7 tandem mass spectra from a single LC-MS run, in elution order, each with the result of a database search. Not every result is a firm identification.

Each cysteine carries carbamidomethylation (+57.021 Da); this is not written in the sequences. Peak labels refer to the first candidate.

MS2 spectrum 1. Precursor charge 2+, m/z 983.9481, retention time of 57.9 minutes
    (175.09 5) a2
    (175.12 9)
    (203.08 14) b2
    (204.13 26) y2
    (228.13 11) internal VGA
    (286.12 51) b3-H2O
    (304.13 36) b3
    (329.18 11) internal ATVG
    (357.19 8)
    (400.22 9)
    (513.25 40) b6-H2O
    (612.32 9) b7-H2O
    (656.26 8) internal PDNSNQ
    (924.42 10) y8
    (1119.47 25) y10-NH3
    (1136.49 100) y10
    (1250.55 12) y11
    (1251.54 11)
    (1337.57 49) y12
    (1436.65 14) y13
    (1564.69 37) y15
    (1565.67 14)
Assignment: MATVGAVSNPDNSNQNYGK
Probability: 99%

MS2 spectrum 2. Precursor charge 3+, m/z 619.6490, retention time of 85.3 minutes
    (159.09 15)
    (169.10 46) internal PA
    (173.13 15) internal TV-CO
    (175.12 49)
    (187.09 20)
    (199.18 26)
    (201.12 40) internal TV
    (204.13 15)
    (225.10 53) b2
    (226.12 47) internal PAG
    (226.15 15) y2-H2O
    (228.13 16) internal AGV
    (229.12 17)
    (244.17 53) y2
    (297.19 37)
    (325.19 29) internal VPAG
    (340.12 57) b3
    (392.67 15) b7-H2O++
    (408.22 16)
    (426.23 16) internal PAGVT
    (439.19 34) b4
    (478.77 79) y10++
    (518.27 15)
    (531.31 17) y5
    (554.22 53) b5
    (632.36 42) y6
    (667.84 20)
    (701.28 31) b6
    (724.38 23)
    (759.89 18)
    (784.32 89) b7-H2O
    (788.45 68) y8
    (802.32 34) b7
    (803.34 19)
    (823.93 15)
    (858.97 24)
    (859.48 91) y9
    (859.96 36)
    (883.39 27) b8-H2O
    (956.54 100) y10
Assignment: SHDVDFTVPAGVTVSTPK
Probability: 99%

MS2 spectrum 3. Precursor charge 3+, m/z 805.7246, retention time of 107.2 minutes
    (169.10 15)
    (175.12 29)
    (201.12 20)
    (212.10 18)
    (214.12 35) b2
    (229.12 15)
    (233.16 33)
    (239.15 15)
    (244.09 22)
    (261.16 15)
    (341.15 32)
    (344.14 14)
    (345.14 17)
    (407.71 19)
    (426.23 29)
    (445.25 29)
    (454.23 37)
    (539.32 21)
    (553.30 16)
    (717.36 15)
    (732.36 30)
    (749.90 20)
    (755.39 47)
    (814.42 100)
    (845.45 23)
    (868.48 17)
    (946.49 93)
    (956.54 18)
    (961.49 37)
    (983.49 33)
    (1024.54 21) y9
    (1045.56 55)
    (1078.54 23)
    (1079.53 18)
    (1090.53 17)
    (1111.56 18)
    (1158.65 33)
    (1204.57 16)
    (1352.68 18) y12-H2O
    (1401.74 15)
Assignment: VNATLTEMYAQFPNTVEISHK and a sodium ion in place of a proton (+21.982 Da), position not fixed by the fragments
Probability: 30%
Not ruled out: VERCDPDEGGVTVRLNDGGTLR - 25%
The fragments do not clearly separate these candidates.

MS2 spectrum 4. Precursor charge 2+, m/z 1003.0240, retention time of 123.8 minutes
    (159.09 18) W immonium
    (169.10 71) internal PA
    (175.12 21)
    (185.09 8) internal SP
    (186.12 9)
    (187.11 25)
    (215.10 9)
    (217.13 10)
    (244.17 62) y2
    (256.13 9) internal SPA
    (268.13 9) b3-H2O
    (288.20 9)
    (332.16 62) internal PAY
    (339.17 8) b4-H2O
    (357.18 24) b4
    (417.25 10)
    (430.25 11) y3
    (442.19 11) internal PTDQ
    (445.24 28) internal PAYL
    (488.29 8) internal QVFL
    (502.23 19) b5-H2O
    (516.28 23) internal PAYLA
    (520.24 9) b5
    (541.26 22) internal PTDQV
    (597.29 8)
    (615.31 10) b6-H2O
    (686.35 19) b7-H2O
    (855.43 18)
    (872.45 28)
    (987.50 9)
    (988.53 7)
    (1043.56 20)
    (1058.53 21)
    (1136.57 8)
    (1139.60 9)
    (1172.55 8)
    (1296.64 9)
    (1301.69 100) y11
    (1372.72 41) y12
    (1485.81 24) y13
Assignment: TSPAYLAPTDQVFLAWPK
Probability: 90%

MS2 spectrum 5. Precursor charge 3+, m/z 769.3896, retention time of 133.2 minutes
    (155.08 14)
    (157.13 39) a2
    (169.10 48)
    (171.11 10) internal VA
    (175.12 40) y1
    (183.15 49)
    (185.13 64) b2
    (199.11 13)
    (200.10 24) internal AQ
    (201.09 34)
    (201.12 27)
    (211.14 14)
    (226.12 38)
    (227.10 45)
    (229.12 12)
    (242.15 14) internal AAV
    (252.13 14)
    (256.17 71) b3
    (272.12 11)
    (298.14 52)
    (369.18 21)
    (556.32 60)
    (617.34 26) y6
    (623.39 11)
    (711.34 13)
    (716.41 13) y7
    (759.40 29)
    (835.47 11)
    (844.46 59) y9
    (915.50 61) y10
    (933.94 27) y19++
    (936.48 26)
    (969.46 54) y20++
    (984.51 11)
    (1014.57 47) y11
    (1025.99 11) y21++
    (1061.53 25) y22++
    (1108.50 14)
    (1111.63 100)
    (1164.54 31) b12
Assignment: ALALACDVADAAQVAGAVNAAVSR + a sodium ion in place of a proton (+21.982 Da) (site open)
Probability: 40%

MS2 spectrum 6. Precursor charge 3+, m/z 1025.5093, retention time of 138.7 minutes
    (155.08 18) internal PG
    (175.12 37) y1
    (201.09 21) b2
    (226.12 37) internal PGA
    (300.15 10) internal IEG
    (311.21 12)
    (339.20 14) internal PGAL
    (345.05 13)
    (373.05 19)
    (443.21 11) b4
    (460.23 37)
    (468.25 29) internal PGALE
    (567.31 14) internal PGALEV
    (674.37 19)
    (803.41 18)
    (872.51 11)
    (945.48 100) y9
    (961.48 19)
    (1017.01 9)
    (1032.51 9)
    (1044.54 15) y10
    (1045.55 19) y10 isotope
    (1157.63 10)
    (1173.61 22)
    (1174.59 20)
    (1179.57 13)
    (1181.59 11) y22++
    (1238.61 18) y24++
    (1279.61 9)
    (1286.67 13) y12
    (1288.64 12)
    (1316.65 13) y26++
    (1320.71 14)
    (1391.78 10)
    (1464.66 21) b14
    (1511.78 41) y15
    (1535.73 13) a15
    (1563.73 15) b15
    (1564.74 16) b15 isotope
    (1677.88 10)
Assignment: AEIEGVGGSWDLVEVPGALEVPTAIAMADR with a sodium ion in place of a proton (+21.982 Da); the site is not settled
Probability: 40%

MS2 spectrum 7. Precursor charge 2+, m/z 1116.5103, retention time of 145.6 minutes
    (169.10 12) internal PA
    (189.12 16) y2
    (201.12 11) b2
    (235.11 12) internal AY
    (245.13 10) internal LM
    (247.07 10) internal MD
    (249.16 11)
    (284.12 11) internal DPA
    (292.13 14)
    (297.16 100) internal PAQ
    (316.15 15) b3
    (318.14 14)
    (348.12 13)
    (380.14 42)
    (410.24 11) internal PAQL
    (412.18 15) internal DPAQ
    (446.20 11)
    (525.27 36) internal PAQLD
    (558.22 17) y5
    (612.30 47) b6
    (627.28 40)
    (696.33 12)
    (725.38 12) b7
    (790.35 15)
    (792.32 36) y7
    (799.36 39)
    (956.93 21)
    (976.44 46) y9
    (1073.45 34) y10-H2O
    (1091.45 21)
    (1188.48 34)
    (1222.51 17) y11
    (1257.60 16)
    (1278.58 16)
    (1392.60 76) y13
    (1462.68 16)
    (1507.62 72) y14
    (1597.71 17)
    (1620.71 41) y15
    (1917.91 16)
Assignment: LSDPAQLDGLMDLAAYTDMIG plus a sodium ion in place of a proton (+21.982 Da), site not determined
Probability: 90%

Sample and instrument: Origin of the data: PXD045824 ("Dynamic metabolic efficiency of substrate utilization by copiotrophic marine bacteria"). Organisms in this study: Alteromonas macleodii and Ruegeria pomeroyi DSS-3. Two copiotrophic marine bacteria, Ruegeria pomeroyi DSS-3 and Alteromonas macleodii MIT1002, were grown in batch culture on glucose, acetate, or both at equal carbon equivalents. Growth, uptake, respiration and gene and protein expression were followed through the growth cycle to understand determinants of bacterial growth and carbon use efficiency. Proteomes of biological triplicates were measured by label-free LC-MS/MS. Sample details: strain: DSS-3; material: cells; medium: acetate. The protease used was trypsin. The instrument used was Orbitrap Fusion.